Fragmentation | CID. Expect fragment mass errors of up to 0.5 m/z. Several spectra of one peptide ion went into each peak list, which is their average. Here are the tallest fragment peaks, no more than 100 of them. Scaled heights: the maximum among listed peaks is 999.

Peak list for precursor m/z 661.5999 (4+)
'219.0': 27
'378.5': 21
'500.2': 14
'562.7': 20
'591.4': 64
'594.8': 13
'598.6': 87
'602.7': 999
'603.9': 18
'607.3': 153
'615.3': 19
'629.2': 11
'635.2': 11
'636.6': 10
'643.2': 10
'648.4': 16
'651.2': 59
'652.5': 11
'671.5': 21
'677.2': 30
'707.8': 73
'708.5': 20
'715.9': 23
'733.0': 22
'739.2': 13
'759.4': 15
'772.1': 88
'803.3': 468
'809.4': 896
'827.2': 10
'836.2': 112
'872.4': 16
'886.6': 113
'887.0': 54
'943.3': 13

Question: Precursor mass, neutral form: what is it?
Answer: The neutral mass is 2642.370 Da, from (m/z − 1.00728) × 4.

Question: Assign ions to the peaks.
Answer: 651.2 y11 2+ | 707.8 y12 2+ +I | 772.1 y13 2+ +Q | 836.2 y14 2+ +Q | 886.6 y15 2+ +T | 591.4 y15 3+ | 677.2 y18 3+ +SGL | 809.4 y22 3+ | 219.0 b2 +AF | 803.3 y22-H2O 3+

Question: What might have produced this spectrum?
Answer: AFPLADSGLTQQILDLVQQASHYK
Estimated probability: 99%
Next best: nothing close

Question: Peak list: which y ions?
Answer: y11, y12, y13, y14, y15, y18 and y22.

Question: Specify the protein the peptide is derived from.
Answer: 13 kDa ribonucleoprotein-associated protein (snu13, O74690), residues 7 to 30.

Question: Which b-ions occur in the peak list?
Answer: b2.